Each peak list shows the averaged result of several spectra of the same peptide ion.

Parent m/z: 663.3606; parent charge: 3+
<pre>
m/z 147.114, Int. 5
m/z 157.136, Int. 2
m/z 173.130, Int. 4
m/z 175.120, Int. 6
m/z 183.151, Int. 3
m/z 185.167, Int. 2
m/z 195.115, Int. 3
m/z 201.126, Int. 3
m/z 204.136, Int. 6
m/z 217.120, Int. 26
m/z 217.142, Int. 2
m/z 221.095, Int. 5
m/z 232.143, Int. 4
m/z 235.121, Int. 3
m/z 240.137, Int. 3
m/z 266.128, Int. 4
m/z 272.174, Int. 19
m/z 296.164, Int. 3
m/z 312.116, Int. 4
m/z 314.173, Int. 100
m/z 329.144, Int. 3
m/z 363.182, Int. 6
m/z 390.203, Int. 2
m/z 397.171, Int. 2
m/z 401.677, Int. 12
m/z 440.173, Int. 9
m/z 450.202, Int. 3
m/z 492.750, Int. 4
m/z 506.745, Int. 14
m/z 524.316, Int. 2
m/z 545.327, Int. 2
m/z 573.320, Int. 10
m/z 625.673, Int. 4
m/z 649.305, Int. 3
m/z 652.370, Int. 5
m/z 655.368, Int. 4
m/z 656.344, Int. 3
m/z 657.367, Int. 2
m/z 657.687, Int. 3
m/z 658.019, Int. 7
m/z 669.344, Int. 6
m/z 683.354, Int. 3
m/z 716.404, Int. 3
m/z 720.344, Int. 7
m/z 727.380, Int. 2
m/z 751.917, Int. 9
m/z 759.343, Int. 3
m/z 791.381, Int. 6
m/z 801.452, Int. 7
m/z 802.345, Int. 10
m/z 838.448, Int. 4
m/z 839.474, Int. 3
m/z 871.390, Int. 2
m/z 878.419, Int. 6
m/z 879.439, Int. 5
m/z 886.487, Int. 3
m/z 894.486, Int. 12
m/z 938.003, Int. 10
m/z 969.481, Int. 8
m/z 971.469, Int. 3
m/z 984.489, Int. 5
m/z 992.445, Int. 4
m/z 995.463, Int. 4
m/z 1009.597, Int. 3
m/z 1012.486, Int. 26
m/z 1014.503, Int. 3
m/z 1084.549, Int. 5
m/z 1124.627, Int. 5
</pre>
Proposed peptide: LSGEVAQHTLRLPPQEGR
Confidence: 99%
Lower-ranked matches: none in contention
PTMs: none | Theoretical neutral mass: 1987.0599 Da | Order taken from the database: G3-E4, H8-L12, P13-E16
Matched peaks: 173.130: a2, 175.120: y1, 201.126: b2, 232.143: y2, 240.137: b3-H2O, 524.316: y9-H2O++, 625.673: y17+++, 652.370: y11++, 657.367: p-H2O+++, 657.687: p-NH3+++, 658.019: p-NH3+++ isotope, 683.354: y6, 716.404: y12++, 751.917: y13++, 801.452: y14++, 894.486: y16++, 938.003: y17++

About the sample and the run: Species of origin: Escherichia coli. How were the ions fragmented? By HCD.